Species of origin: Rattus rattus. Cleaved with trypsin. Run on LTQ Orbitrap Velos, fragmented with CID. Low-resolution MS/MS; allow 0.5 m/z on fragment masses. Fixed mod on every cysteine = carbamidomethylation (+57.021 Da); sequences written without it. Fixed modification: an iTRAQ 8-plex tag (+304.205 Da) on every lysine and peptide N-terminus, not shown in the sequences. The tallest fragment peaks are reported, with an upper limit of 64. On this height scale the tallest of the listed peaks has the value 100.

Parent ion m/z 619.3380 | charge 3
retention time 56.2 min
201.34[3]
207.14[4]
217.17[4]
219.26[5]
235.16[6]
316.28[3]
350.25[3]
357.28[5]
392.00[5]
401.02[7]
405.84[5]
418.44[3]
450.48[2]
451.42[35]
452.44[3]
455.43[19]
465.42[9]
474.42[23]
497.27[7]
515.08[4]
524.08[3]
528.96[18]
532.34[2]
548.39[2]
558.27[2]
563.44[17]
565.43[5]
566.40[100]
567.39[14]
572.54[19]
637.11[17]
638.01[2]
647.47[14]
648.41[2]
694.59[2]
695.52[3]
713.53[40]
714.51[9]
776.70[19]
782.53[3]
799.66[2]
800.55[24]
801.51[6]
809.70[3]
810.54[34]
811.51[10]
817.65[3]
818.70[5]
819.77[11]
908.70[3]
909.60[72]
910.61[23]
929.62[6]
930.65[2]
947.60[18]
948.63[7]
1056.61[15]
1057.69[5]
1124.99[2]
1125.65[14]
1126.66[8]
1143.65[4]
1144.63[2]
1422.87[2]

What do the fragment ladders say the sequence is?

Precursor (3+) at m/z 619.3380: neutral mass 1854.992 Da.

In the y series, reading runs from the C-terminus and begins at water plus a proton (19.018):
y1 451.42: +432.40 = K(+304.21)
y2 566.40: +114.98 = D
y3 713.53: +147.13 = F
y4 800.55: +87.02 = S
y5 947.60: +147.05 = F
From the last y ion up to MH+: 908.40 = residues not identified by this step

b series, reading in from the N-terminus, initial value a proton (1.007):
b1 418.44: +417.43 = L/I with the terminal +304.21
b2 532.34: +113.90 = N
b3 647.47: +115.13 = D
b4 810.54: +163.07 = Y
b5 909.60: +99.06 = V
b6 1056.61: +147.01 = F
b7 1143.65: +87.04 = S
Between the last b ion and the whole peptide (MH+ - H2O): 694.34 = residues not identified by this step

The matching peptide is LNDYVFSFDK; 1854.998 Da is its calculated mass. The mass differences alone cannot distinguish L from I.

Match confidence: very high
Matched peaks:
357.28: y3^2+
401.02: y4^2+
418.44: b1
451.42: y1
452.44: y1 13C
455.43: b5^2+
465.42: y5-18^2+
474.42: y5^2+
524.08: y6^2+
528.96: b6^2+
532.34: b2
548.39: y2-18
563.44: b7-18^2+
566.40: y2
567.39: y2 13C
572.54: b7^2+
637.11: b8-18^2+
647.47: b3
648.41: b3 13C
694.59: b9-18^2+
695.52: y3-18
713.53: y3
714.51: y3 13C
800.55: y4
801.51: y4 13C
810.54: b4
811.51: b4 13C
909.60: b5
910.61: b5 13C
929.62: y5-18
930.65: y5-18 13C
947.60: y5
948.63: y5 13C
1056.61: b6
1057.69: b6 13C
1125.65: b7-18
1143.65: b7
1144.63: b7 13C